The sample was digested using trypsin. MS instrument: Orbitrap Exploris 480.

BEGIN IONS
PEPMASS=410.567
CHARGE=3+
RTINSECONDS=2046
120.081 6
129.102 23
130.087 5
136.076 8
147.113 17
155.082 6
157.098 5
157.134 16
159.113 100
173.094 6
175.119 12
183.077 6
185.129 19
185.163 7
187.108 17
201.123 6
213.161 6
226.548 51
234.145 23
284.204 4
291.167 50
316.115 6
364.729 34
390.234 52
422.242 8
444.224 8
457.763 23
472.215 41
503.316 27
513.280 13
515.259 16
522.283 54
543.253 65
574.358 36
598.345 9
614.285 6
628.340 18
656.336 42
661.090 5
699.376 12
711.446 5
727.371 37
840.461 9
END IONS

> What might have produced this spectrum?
{"ARDEALALVGSK": "99%"}

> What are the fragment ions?
mz,ion
129.102,y1-H2O+
130.087,y1-NH3+
147.113,y1+
157.098,internal-VG
157.134,internal-AL-CO
185.129,internal-AL
185.163,internal-LV-CO
187.108,y4-NH3++
213.161,internal-LV
234.145,y2+
291.167,y3+
316.115,internal-DEA
390.234,y4+
444.224,a4+
472.215,b4+
503.316,y5+
515.259,a5+
543.253,b5+
574.358,y6+
628.340,a6+
656.336,b6+
699.376,a7+
727.371,b7+
840.461,b8+